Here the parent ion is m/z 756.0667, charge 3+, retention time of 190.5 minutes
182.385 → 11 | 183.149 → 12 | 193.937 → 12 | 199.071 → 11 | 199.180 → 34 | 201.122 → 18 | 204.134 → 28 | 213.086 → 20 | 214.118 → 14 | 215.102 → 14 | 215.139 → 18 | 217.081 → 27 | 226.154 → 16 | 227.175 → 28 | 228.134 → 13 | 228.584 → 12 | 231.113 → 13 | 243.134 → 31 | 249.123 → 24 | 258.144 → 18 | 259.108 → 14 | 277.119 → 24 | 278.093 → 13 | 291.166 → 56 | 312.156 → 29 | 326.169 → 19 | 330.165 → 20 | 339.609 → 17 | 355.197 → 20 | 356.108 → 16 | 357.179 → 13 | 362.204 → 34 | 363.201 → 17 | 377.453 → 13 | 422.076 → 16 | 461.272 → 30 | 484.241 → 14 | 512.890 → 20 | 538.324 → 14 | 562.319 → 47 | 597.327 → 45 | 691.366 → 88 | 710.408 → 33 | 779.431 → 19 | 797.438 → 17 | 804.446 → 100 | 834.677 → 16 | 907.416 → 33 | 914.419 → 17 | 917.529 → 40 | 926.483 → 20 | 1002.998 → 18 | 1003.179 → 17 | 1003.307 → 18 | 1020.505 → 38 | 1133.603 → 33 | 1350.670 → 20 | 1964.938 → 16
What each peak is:
ion	m/z
y2	204.134
y3	291.166
y4	362.204
y5	461.272
y6	562.319
y7	691.366
y8	804.446
y9	917.529
b2	277.119
b7	907.416
b8	1020.505
b2-H2O	259.108
a2	249.123
precursor^2+	1133.603
internal SE-H2O	199.071
internal IL-CO	199.180
internal LS	201.122
internal EI-CO	215.139
internal SE	217.081
internal PK	226.154
internal IL	227.175
internal EI	243.134
internal KE	258.144
internal LSE-H2O	312.156
internal LSE	330.165
internal PKE	355.197
internal PKEE	484.241
internal PKEEI	597.327
internal PKEEIL	710.408
Candidate: EFFPKEEILSEILETVASGK
Probability: 0.99
Not ruled out: none in contention
Mods: none; Monoisotopic mass: 2265.1780 Da; Share of listed intensity explained: 67%; Cleavages seen: 11 of 19; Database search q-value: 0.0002; Species: Chlorobaculum tepidum; Measured neutral mass: 2265.178 Da

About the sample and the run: The sample derives from Chlorobaculum tepidum TLS. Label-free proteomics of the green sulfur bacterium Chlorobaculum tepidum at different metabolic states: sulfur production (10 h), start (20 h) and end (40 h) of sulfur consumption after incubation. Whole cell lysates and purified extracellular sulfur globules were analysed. Experimental condition: material: whole cell lysate; time: 20 hours post incubation. Digest: trypsin. The technique used to fragment the peptides was HCD.